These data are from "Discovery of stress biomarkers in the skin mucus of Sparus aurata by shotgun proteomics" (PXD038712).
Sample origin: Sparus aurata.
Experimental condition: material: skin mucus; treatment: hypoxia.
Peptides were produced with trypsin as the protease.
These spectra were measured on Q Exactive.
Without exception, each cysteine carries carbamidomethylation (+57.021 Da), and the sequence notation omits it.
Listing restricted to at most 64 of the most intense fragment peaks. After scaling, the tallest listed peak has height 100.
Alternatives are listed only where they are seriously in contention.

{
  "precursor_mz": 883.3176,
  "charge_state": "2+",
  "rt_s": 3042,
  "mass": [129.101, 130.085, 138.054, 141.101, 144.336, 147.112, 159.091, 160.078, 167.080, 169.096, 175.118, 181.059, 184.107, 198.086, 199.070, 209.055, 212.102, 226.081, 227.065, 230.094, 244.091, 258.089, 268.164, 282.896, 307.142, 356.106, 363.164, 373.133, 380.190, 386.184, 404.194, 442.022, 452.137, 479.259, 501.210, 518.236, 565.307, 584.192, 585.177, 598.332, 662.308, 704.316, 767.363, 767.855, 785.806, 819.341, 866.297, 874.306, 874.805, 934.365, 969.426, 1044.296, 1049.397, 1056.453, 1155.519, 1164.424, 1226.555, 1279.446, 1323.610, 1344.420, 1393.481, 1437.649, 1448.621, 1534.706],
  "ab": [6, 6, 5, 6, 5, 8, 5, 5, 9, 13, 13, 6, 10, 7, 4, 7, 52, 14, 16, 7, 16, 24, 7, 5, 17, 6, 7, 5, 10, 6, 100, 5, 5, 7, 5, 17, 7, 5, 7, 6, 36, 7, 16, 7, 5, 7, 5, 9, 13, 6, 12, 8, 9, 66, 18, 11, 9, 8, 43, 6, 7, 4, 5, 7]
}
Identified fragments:
mz,ion
147.11,y1
307.14,y2
404.19,y3
518.24,y4
704.32,y5
819.34,y6
934.37,y7
1049.40,y8
1164.42,y9
1279.45,y10
1393.48,y11
244.09,b2
373.13,b3
129.10,y1-18
130.09,y1-17
386.18,y3-18
501.21,y4-17
226.08,b2-18
227.07,b2-17
356.11,b3-17
584.19,b5-18
585.18,b5-17
1044.30,b9-18
1344.42,b11-18
874.31,parent-18^2
874.81,parent-17^2
184.11,internal-NP-28
212.10,internal-NP
230.09,internal-PC-28
258.09,internal-PC
159.09,immonium W
Top hit: QDENDDDDDWNPCK (prob. 99%)
Mods: only the fixed ones | Formula: C69H96N20O33S | Calculated mass: 1764.6169 Da | Precursor mass error: +2.1 ppm | Matched intensity: 53% | Bonds covered: 12 of 13 | Organism: Sparus aurata
Probably co-isolated: MTPNPAVSSDSDVQYR/2 at m/z 883.91, with y1 175.12, y4 565.31, y6 767.36, y8 969.43, y9 1056.45, y10 1155.52, y11 1226.56, y12 1323.61, y13 1437.65, y14 1534.71